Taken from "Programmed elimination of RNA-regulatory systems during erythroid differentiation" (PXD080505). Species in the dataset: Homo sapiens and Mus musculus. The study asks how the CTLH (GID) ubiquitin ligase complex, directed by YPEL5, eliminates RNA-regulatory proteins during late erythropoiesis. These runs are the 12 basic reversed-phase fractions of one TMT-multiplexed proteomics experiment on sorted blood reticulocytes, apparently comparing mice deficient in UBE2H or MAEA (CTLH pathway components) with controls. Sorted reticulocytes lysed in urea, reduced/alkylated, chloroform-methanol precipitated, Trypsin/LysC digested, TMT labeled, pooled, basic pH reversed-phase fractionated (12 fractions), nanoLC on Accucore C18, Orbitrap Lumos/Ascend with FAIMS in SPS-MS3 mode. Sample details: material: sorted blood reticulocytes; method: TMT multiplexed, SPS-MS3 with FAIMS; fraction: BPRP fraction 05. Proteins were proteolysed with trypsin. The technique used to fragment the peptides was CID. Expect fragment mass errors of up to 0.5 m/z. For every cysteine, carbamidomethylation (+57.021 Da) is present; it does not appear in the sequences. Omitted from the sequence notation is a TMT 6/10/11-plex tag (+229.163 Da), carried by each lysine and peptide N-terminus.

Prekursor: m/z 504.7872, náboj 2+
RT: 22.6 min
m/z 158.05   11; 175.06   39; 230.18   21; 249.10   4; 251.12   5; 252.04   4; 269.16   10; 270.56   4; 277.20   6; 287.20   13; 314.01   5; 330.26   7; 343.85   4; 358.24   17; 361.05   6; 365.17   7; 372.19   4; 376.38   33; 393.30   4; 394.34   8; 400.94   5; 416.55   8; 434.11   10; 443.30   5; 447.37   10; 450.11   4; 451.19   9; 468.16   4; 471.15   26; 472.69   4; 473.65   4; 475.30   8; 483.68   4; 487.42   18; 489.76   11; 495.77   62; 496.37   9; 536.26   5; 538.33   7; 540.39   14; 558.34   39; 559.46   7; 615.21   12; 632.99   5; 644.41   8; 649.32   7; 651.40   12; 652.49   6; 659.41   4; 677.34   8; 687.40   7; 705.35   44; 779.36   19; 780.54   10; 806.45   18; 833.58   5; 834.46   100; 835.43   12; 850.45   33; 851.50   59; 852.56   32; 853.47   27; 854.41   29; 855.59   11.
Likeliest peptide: GALSFER (confidence 98%)
Molecular formula: C42[13C]4H74N11[15N]O13; Calculated monoisotopic mass: 1007.5603 Da; Explained intensity: 46%; Bond coverage: 6 of 6; Measured neutral mass: 1007.560 Da
Peak identities:
158.05,y1-NH3
175.06,y1
287.20,b1
330.26,a2
358.24,b2
434.11,y3-NH3
443.30,a3
451.19,y3
495.77,prec-H2O²⁺
538.33,y4
540.39,b4-H2O
558.34,b4
559.46,b4 iso1
651.40,y5
652.49,y5 iso1
687.40,b5-H2O
705.35,b5
806.45,a6
834.46,b6
835.43,b6 iso1